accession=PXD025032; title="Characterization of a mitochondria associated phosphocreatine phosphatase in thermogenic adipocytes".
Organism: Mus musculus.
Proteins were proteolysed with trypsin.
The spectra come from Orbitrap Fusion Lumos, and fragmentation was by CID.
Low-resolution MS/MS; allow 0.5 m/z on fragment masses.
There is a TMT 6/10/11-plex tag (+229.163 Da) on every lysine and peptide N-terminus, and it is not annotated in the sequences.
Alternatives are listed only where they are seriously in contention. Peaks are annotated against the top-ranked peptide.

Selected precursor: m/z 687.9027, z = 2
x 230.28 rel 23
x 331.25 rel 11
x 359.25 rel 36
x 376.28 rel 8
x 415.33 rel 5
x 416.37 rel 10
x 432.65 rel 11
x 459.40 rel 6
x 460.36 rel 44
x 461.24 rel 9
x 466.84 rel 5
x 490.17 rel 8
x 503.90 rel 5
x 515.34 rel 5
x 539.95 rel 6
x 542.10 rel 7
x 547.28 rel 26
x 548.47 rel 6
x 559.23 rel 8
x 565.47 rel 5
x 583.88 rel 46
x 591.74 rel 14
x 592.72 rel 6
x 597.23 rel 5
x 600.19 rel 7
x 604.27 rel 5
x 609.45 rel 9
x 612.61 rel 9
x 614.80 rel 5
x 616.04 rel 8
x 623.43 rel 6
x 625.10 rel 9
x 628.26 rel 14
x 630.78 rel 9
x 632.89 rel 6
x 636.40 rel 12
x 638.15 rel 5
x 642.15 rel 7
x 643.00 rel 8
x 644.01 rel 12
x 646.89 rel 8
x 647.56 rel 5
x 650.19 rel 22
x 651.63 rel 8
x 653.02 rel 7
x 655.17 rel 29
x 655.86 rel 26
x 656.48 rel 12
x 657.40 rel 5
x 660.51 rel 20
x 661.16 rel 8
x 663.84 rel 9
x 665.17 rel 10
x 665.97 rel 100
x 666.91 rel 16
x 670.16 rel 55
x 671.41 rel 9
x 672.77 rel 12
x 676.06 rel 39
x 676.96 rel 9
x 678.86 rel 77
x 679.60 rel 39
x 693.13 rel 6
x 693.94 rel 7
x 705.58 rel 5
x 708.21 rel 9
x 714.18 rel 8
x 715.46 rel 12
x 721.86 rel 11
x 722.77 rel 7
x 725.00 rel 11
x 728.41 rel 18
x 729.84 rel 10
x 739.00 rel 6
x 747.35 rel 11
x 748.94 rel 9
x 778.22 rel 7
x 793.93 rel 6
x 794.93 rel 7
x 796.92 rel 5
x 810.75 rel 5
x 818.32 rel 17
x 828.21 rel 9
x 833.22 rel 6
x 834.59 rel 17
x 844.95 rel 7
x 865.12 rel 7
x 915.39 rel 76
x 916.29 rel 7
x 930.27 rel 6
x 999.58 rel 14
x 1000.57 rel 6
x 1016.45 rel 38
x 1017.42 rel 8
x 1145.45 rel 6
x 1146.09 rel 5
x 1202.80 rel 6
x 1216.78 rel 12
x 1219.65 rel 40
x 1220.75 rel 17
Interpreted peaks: 331.25 a(1) | 359.25 b(1) | 376.28 y(1) | 460.36 b(2) | 461.24 b(2) M+1 | 490.17 y(2) | 547.28 y(3) | 548.47 y(3) M+1 | 628.26 b(4) | 660.51 y(4) | 678.86 precursor-H2O++ | 715.46 b(5) | 747.35 y(5) | 818.32 y(6) | 915.39 y(7) | 916.29 y(7) M+1 | 999.58 b(8) or y(8)-NH3 | 1016.45 y(8) | 1017.42 y(8) M+1
Peptide: ETPASLGNK
Est. probability: 99%
Molecular formula: C54[13C]8H105N13[15N]2O19
Precursor mass error: -0.9 ppm
Matched intensity: 31%
Bond coverage: 8 of 8
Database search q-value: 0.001
Organism: Mus musculus